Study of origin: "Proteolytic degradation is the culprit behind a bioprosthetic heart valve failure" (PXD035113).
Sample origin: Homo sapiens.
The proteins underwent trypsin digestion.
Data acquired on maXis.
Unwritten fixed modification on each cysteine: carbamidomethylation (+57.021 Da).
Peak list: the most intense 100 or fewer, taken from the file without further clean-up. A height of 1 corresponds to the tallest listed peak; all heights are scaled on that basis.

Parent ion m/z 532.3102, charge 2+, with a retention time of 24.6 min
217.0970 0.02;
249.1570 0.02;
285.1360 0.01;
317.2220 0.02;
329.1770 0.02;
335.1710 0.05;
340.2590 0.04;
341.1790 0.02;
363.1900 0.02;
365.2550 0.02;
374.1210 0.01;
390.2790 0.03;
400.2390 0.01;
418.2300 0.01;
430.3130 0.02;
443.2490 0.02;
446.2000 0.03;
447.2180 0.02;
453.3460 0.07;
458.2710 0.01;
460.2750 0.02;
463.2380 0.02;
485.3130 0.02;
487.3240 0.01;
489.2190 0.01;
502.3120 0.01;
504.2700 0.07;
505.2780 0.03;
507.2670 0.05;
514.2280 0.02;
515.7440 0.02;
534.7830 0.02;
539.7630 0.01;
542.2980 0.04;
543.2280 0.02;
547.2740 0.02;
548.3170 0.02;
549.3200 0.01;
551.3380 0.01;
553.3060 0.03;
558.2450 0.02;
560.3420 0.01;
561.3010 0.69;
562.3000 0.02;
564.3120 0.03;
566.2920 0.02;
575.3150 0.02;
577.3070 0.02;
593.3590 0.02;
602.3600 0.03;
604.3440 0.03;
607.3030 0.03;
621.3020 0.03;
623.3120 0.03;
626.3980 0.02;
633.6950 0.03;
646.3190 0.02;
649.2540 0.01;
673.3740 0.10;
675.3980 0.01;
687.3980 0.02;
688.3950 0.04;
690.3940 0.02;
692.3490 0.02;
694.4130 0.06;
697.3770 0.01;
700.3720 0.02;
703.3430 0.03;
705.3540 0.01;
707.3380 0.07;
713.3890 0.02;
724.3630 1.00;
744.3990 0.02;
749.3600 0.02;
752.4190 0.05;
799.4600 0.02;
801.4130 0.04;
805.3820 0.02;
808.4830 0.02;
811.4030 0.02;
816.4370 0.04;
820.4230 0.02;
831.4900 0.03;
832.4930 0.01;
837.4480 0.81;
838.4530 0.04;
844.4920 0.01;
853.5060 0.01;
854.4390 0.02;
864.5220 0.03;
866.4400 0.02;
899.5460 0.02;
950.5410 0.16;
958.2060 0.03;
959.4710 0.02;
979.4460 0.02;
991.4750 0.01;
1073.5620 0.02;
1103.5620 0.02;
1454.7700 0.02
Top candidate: ILLTLPEQH [90%]
Mods: none
Formula: C49H82N12O14
Theoretical neutral mass: 1062.6073 Da
Precursor mass error: -1.4 ppm
Share of listed intensity explained: 43%
Backbone bonds with an ion: 4 of 8
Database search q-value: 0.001
From protein: Zinc finger FYVE domain-containing protein 26 (ZFYVE26, Q68DK2)
Position in protein: 1659-1667
Taxon: Homo sapiens
Termini: one end was not made by the enzyme
Order taken from the database: L5-H9
Explained peaks:
mz,ion
623.3120,y5+
724.3630,y6+
837.4480,y7+
950.5410,y8+
340.2590,b3+
707.3380,y6-NH3+
820.4230,y7-NH3+
838.4530,y7+ M+1